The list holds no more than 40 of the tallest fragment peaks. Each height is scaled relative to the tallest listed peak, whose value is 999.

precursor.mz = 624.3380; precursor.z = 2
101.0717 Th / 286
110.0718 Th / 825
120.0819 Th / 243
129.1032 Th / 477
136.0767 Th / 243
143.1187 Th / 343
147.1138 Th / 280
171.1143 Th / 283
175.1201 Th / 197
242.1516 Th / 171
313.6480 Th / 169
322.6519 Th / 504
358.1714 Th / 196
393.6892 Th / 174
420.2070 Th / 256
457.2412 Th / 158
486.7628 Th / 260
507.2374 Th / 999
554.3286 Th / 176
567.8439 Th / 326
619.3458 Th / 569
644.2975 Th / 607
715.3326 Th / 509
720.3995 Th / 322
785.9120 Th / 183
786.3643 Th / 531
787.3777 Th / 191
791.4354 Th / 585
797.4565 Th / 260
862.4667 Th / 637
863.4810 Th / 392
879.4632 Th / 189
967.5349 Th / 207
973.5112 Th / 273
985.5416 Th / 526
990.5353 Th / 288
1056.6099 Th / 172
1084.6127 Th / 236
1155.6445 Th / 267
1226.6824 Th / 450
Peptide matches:
#1 SGIQAATPDLFK, 99%
Modified residues: none
Elemental formula: C56H90N14O18
Monoisotopic mass: 1246.6558 Da
Bonds covered: 6 of 11
From protein: Prephenate dehydrogenase (DEACI_2592, A0A8S0X5Y1)
Location: 144-155
Protein's organism: Acididesulfobacillus acetoxydans
Residues the ladder does not order: S1-I3, P8-F11
Matched peaks: 101.0717 -> immonium Q; 120.0819 -> immonium F; 129.1032 -> y1-H2O; 147.1138 -> y1; 457.2412 -> b5; 486.7628 -> y9-H2O 2+; 619.3458 -> y5; 720.3995 -> y6; 791.4354 -> y7; 862.4667 -> y8; 973.5112 -> y9-NH3; 990.5353 -> y9
Probably mixed in: GLLERIDTSVAAHSGMGR (3+), giving 171.1143 -> b2; 175.1201 -> y1; 420.2070 -> y4; 507.2374 -> y5; 644.2975 -> y6; 715.3326 -> y7; 797.4565 -> b7; 985.5416 -> b9; 1084.6127 -> b10; 1155.6445 -> b11; 1226.6824 -> b12

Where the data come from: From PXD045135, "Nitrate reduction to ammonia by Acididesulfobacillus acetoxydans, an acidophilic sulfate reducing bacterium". This sample is of Acididesulfobacillus acetoxydans origin. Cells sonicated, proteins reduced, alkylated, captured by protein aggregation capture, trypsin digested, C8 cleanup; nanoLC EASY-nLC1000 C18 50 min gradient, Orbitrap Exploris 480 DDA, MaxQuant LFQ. Conditions of this sample: strain: DSM 29876; material: cells; medium: anoxic basal medium with glycerol and yeast extract; time: mid-exponential phase; treatment: nitrate as electron acceptor (20 mM nitrate). Cleavage enzyme: trypsin. Which instrument and fragmentation? Orbitrap Exploris 480 and HCD.